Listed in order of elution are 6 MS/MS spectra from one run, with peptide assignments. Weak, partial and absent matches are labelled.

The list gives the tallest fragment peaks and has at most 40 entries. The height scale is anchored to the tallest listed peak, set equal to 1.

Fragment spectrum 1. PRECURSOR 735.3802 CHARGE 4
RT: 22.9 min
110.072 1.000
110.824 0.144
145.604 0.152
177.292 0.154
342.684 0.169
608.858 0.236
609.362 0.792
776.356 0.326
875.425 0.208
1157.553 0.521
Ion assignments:
| m/z | ion |
|---|---|
| 776.356 | y6+ |
| 875.425 | y7+ |
| 1157.553 | y10+ |
| 608.858 | b7++ |
| 110.072 | imm(H) |
Call: [+229.1629]-K[+229.1629]VGNPFDPTTEHGPQVSEEQQR
Estimated confidence: low, 60%

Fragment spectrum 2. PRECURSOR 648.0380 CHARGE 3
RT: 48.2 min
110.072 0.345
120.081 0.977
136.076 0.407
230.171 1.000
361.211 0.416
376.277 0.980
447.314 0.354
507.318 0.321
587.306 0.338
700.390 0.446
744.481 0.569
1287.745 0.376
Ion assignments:
| m/z | ion |
|---|---|
| 376.277 | y1+ |
| 447.314 | y2+ |
| 744.481 | y5+ |
| 361.211 | b1+ |
| 587.306 | b3+ |
| 700.390 | b4+ |
| 230.171 | tag ion |
Call: [+229.1629]-MPELQAEVAPTVAK[+229.1629]
Estimated confidence: high, 90%

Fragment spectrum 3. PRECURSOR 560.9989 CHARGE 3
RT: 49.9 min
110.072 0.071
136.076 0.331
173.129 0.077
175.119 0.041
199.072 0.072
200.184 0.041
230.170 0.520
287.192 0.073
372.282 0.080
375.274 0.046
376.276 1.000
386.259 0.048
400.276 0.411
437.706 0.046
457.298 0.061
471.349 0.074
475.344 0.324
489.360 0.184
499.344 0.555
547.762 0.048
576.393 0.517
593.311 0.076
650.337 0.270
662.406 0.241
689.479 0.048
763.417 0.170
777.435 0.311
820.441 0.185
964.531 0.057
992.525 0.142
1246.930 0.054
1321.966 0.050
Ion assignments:
| m/z | ion |
|---|---|
| 376.276 | y1+ |
| 489.360 | y2+ |
| 576.393 | y3+ |
| 689.479 | y4+ |
| 287.192 | b1+ |
| 400.276 | b2+ |
| 499.344 | b3+ |
| 662.406 | b4+ |
| 777.435 | b5+ |
| 992.525 | b8+ |
| 372.282 | a2+ |
| 471.349 | a3+ |
| 964.531 | a8+ |
| 136.076 | imm(Y) |
| 230.170 | tag ion |
Call: [+229.1629]-GIVYDTGGLSIK[+229.1629]
Estimated confidence: very high, 99%
Probable co-eluting peptide: [+229.1629]-EFSGLGNC[+57.0215]LVK[+229.1629] [z=3] - y2+ 475.344, b3+ 593.311, b4+ 650.337, b5+ 763.417, b6+ 820.441

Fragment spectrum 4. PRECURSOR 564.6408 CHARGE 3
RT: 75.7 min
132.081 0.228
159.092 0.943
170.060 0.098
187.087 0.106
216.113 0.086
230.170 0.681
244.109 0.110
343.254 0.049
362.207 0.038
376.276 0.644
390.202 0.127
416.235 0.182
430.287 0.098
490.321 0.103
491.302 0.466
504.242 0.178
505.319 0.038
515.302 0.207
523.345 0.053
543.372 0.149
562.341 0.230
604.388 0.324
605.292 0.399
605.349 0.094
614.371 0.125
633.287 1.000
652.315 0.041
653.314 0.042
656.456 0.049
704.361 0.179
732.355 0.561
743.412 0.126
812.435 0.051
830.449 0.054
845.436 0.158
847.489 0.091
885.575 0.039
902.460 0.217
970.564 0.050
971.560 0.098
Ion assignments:
| m/z | ion |
|---|---|
| 376.276 | y1+ |
| 491.302 | y2+ |
| 604.388 | y3+ |
| 847.489 | y5+ |
| 390.202 | b1+ |
| 504.242 | b2+ |
| 633.287 | b3+ |
| 732.355 | b4+ |
| 845.436 | b5+ |
| 902.460 | b6+ |
| 362.207 | a1+ |
| 605.292 | a3+ |
| 704.361 | a4+ |
| 216.113 | int. GW-CO |
| 244.109 | int. GW |
| 159.092 | imm(W) |
| 230.170 | tag ion |
Call: [+229.1629]-C[+57.0215]NEVIGWLDK[+229.1629]
Estimated confidence: very high, 99%

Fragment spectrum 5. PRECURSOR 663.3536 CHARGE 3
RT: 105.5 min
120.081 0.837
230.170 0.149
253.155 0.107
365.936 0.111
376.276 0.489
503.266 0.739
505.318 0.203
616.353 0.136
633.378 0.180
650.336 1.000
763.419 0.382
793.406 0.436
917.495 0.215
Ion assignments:
| m/z | ion |
|---|---|
| 376.276 | y1+ |
| 505.318 | y2+ |
| 633.378 | y3+ |
| 793.406 | y4+ |
| 503.266 | b3+ |
| 650.336 | b4+ |
| 763.419 | b5+ |
| 616.353 | y3-NH3+ |
| 917.495 | b7-H2O+ |
| 120.081 | imm(F) |
| 230.170 | tag ion |
Call: [+229.1629]-SADFIATFLC[+57.0215]QEK[+229.1629]
Estimated confidence: very high, 99%

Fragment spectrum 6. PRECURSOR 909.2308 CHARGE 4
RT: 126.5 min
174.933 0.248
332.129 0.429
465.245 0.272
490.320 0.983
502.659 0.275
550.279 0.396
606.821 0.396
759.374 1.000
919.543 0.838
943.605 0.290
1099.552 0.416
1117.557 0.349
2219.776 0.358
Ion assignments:
| m/z | ion |
|---|---|
| 490.320 | y2+ |
| 919.543 | y6+ |
| 759.374 | b5+ |
| 1117.557 | b9+ |
| 1099.552 | b9-H2O+ |
Call: [+229.1629]-EAVDDLGSTLAEVASAAGAVGGMVNSITQSINK[+229.1629]
Estimated confidence: low, 60%

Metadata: The sample was sourced from Danio rerio. Conditions of this sample: material: testis; time: 21 days exposure. Proteolysis: trypsin. Recorded on Q Exactive.